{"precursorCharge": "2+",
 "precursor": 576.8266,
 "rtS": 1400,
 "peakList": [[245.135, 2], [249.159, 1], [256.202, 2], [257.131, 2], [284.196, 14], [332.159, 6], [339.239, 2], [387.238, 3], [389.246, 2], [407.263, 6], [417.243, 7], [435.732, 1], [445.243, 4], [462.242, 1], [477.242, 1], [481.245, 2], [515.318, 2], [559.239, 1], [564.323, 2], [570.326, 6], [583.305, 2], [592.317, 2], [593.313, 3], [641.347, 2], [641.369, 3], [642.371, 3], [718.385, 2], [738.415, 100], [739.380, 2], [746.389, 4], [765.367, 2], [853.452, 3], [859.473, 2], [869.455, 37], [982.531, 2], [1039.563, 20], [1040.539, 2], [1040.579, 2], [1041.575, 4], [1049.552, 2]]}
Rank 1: IGIMPAYIFK (confidence 99%)
Modified residues: none | Theoretical neutral mass: 1151.6413 Da | Mass error: -2.3 ppm | Intensity explained: 77% | Backbone bonds with an ion: 8 of 9 | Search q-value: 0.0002 | Protein match: Succinate--CoA ligase [ADP-forming] subunit alpha (sucD, B2UMH4) | Location: 137-146 | Protein's organism: Akkermansia muciniphila | Neutral mass: 1151.639 Da | Residues the ladder does not order: F9-K10
Identified fragments: 407.263 = y3 | 570.326 = y4 | 641.369 = y5 | 738.415 = y6 | 869.455 = y7 | 982.531 = y8 | 1039.563 = y9 | 284.196 = b3 | 746.389 = b7 | 859.473 = b8 | 256.202 = a3 | 332.159 = int(PAY) | 445.243 = int(PAYI)

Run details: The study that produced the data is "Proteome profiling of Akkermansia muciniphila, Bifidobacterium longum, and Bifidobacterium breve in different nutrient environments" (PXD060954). The sample was prepared from Akkermansia muciniphila ATCC BAA-835. Enzyme: trypsin. The instrument used was timsTOF Pro.